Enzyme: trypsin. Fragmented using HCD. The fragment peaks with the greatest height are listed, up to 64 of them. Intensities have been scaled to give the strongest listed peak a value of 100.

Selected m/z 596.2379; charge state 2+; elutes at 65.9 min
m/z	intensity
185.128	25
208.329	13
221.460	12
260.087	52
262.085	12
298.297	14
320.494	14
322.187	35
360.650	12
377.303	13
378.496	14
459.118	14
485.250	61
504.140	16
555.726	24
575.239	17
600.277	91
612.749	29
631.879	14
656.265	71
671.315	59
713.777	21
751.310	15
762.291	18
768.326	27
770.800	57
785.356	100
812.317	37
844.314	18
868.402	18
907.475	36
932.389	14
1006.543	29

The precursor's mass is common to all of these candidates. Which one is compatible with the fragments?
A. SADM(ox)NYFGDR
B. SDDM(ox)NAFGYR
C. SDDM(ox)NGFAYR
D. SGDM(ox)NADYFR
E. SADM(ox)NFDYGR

SGDM(ox)NADYFR, candidate D. The matched b and y ions number 0 for A, 0 for B, 0 for C, 7 for D and 0 for E.

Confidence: confident
Peak annotations:
* 260.087 = b3
* 262.085 = M(ox)N internal
* 322.187 = y2
* 485.250 = y3
* 504.140 = b5-NH3
* 600.277 = y4
* 671.315 = y5
* 768.326 = y6-NH3
* 785.356 = y6
* 932.389 = y7